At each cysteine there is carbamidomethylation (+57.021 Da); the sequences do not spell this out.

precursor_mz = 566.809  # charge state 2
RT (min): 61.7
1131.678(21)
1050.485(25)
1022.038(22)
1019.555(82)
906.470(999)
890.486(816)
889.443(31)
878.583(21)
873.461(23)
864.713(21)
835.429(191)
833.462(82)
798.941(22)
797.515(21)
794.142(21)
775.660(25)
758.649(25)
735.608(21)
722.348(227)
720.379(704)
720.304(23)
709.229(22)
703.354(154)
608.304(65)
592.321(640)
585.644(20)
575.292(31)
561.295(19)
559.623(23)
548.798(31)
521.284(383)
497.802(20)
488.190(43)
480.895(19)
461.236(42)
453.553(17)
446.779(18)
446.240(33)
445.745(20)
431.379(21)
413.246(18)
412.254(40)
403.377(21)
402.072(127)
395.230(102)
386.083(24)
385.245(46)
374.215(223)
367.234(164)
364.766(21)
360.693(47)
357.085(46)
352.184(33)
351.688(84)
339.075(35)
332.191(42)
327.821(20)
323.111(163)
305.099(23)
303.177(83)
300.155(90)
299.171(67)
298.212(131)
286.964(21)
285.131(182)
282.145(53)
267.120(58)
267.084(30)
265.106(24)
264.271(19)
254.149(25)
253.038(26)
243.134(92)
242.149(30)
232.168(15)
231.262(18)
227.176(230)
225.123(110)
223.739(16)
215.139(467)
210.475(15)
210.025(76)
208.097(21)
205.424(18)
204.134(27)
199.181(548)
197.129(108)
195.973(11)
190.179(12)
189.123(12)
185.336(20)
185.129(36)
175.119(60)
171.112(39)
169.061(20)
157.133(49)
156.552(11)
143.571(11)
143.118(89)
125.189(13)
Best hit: EIGLQAFAQR
Confidence: secure, 99%
Not ruled out: nothing close
PTMs: none
Chemical formula: C50H81N15O15
Calculated mass: 1131.6037 Da
Share of listed intensity explained: 48%
Source protein: Protein translocase subunit SecA (secA, Q3ZZG5)
Location: 838-847
Taxon: Dehalococcoides mccartyi
Order not shown by the fragments: E1-I2
Fragment matches:
y1 +R 175.119
y2 +Q 303.177
y3 +A 374.215
y4 +F 521.284
y5 +A 592.321
y6 +Q 720.379
y6++ 360.693
y7 +L 833.462
y8 +G 890.486
y8++ 445.745
b2 +EI 243.134
b3 +G 300.155
y5-NH3 575.292
y6-NH3 703.354
y6-NH3++ 352.184
y8-NH3 873.461
b2-H2O 225.123
b3-H2O 282.145
b4-H2O 395.230
a2 215.139
internal-IG-CO 143.118
internal-IG 171.112
internal-LQ 242.149
internal-GLQ 299.171
internal-IGLQ 412.254
Apparently also in the isolation window: IIALNFEQGK/2 at m/z 566.82, with y2 204.134, b2 227.176, b3 298.212, y3 332.191, y4 461.236, y5 608.304, y6 722.348, y7 835.429, y8 906.470, y9 1019.555

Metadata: The origin of the sample is Dehalococcoides mccartyi CBDB1. Recorded for this sample: strain: CBDB1; material: cells; medium: carbonate-buffered synthetic medium with acetate, hydrogen and 1,2,3-trichlorobenzene. Digestion: trypsin.